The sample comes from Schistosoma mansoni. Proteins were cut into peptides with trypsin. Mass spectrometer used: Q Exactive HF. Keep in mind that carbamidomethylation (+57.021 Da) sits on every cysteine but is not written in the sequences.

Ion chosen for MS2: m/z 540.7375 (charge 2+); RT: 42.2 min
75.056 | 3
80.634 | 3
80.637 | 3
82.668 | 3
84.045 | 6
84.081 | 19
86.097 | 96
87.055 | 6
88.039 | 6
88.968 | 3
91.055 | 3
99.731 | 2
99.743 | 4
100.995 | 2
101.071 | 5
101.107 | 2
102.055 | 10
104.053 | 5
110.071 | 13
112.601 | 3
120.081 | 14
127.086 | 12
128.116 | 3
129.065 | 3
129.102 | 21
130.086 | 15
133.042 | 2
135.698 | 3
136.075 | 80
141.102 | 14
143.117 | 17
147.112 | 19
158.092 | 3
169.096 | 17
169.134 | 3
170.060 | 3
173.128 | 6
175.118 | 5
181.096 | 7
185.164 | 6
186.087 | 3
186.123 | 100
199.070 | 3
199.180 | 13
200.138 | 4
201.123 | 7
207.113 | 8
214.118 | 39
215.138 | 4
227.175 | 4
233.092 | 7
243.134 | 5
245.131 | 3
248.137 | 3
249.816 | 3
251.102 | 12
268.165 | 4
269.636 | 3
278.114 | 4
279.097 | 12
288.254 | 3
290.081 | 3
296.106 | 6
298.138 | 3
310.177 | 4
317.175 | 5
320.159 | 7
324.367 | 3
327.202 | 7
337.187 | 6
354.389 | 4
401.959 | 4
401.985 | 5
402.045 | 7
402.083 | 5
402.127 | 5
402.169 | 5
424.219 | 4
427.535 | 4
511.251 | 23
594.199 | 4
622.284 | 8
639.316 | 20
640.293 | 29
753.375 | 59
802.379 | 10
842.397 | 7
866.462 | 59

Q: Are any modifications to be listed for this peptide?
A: No, there is none to report.

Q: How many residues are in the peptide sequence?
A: 8 residues long.

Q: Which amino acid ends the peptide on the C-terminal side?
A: K (lysine).

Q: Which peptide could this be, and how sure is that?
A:
- YDYPTMYK, 0.90

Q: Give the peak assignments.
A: 84.081 immonium K-NH3; 88.039 immonium D; 101.107 immonium K; 104.053 immonium M; 129.102 y1-H2O; 130.086 y1-NH3; 136.075 immonium Y; 147.112 y1; 251.102 a2; 279.097 b2; 310.177 y2; 320.159 y5^2; 622.284 y5-NH3; 639.316 y5; 802.379 y6

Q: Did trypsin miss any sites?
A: No site was missed.